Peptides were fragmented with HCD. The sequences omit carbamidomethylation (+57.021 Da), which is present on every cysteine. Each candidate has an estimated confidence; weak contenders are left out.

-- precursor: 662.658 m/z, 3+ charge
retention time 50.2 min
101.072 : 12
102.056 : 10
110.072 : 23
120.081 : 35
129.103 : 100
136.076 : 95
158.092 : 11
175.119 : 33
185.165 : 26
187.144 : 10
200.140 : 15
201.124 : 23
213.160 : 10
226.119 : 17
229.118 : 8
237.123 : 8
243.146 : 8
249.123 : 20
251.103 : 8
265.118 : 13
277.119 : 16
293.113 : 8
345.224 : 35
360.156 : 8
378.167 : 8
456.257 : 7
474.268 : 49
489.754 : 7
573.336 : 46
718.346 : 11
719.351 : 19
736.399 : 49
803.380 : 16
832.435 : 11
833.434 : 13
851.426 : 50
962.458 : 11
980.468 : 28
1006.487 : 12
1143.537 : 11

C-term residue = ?
Arginine, R.

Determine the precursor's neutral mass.
1984.952 Da; that is (m/z − 1.00728) times 3.

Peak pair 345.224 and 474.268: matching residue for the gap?
Difference 129.044, in line with glutamate (E) (residue mass 129.043).

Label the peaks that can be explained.
* 175.119 = y1
* 345.224 = y3
* 474.268 = y4
* 573.336 = y5
* 736.399 = y6
* 851.426 = y7
* 980.468 = y8
* 1143.537 = y9
* 200.140 = b2
* 1006.487 = b9
* 158.092 = y1-NH3
* 456.257 = y4-H2O
* 962.458 = y8-H2O
* 201.124 = internal VE-CO
* 229.118 = internal VE
* 237.123 = internal TY-CO
* 243.146 = internal KN
* 265.118 = internal TY
* 293.113 = internal YE
* 378.167 = internal DYV
* 101.072 = immonium Q
* 102.056 = immonium E
* 136.076 = immonium Y

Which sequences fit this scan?
AKNKDQGTYEDYVEGLR (very strong)

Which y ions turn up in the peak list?
y1, y3, y4, y5, y6, y7, y8 and y9.

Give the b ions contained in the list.
b2 and b9.